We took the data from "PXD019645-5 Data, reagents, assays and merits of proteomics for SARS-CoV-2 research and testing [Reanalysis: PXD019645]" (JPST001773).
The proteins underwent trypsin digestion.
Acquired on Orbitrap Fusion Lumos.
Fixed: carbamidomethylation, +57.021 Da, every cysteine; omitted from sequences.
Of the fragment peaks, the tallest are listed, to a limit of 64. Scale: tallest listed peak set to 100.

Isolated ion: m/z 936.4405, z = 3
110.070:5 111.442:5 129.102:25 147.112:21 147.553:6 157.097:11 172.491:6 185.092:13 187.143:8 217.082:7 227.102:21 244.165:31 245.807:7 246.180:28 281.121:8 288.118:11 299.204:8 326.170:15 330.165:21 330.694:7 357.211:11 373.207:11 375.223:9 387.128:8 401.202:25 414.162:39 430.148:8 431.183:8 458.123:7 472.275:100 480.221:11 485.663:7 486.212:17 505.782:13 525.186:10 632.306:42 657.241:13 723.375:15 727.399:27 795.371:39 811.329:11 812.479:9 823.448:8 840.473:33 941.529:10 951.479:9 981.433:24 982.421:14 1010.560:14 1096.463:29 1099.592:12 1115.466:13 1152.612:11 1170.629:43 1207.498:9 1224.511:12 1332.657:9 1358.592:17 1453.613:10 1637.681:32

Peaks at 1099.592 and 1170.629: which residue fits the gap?
The spacing of 71.037 matches alanine (A), whose residue mass is 71.037.

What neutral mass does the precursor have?
From (m/z − 1.00728) × 3 we get 2806.300 Da.

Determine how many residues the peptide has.
Length: 25 residues.

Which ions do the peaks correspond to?
y(1) 147.112
y(2) 246.180
y(3) 375.223
y(4) 472.275
y(5) 632.306
y(6) 795.371
y(8) 981.433
y(9) 1096.463
y(10) 1224.511
y(12) 1453.613
y(14) 1637.681
b(6) 727.399
b(7) 840.473
b(8) 941.529
b(10) 1099.592
b(11) 1170.629
y(1)-H2O 129.102
y(3)-H2O 357.211
y(10)-NH3 1207.498
b(7)-NH3 823.448
b(9)-H2O 1010.560
b(9)-H2O^2 505.782
b(11)-H2O 1152.612
PS-CO internal 157.097
PS internal 185.092
PE internal 227.102
PEV internal 326.170
ITSA internal 373.207
PSND internal 414.162
PSNDQD internal 657.241

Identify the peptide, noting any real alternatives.
KIIEENITSAAPSNDQDGEYCPEVK [near certain, 99%]